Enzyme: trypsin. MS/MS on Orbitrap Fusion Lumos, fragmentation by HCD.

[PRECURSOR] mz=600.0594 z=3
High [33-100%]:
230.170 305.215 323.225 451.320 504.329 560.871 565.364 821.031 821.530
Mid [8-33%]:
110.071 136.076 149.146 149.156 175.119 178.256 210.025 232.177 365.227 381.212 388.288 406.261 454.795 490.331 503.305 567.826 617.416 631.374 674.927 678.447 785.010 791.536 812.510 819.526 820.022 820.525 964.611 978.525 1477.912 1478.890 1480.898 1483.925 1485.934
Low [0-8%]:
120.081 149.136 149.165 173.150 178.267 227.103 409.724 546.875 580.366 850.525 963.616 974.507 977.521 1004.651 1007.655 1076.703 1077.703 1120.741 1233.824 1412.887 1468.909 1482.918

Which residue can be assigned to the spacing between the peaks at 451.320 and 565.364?
Difference 114.044, in line with asparagine (N) (residue mass 114.043).

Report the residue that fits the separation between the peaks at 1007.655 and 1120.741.
Observed difference: 113.086. Matching residue: leucine or isoleucine (L/I). Residue mass: 113.084.

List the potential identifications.
* (tmtpro)-GK(tmtpro)NVLINK(tmtpro) (confidence 90%)

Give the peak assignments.
451.320 y1
560.871 b5++
305.215 cleaved tag
504.329 b4++
565.364 y2
678.447 y3
791.536 y4
454.795 b3++
617.416 b6++
1120.741 b5
1007.655 b4
1233.824 b6
1004.651 y6

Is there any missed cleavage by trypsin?
The number of missed sites is 1: after K2.

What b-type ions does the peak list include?
b3, b4, b5 and b6.